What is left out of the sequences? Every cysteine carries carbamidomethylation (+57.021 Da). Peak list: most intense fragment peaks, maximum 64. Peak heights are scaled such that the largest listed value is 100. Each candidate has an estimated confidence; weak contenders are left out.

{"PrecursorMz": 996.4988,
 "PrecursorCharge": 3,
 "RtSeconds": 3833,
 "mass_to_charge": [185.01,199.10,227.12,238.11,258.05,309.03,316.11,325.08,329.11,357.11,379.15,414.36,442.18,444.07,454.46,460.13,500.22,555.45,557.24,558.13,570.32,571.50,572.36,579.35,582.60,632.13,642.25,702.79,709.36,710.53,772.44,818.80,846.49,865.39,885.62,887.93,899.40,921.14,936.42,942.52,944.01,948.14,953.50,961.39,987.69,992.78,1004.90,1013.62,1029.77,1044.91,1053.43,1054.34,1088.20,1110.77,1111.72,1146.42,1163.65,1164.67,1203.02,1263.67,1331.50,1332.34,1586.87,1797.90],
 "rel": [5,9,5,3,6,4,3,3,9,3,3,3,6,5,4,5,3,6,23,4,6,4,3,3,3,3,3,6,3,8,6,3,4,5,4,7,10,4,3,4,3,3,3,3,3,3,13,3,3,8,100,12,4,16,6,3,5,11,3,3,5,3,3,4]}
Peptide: LLVPCALDPPNPNCYVCASK[Label:13C(6)15N(2)]PEVTVR[Label:13C(6)15N(4)] [firm, 99%]
Molecular formula: C117[13C]12H209N29[15N]6O39S3
Theoretical neutral mass: 2986.4834 Da
Mass error: -2.9 ppm
Intensity explained: 50%
Protein: SUMO-activating enzyme subunit 2 (UBA2, Q9UBT2)
Organism: Homo sapiens
Neutral mass: 2986.475 Da
Order not fixed by the main ion series: V3-L7, P9-N11, P12-N13, C14-Y15, A18-S19, P21-V25
Annotation: y_1 +R[Label:13C(6)15N(4)] (185.01), y_6 (710.53), y_7 +K[Label:13C(6)15N(2)] (846.49), y_10 +CAS (1164.67), y_11 +V (1263.67), y_13 +CY (1586.87), y_15 +PN (1797.90), y_15^2 (899.40), y_18^2 +PPN (1053.43), y_19^2 +D (1110.77), b_2 +LL (227.12), b_17^2 (992.78), y_9-NH3 (987.69), a_2 (199.10), a_5 (555.45), y_9 or y_17^2 (1004.90), y_18-H2O^2 or y_18-NH3^2 (1044.91)

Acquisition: The sample was obtained from Homo sapiens. Sample conditions: strain: HEK293 Flp-In T-REx; material: whole cell lysate; medium: SILAC DMEM high glucose with 10% dialyzed FBS; time: 72 h after siRNA transfection; silac mix: TRABD siRNA versus non-targeting siRNA. The protein sample was treated with trypsin for digestion. Spectra were recorded on Orbitrap Ascend using HCD fragmentation. Expect fragment mass errors of up to 0.5 m/z.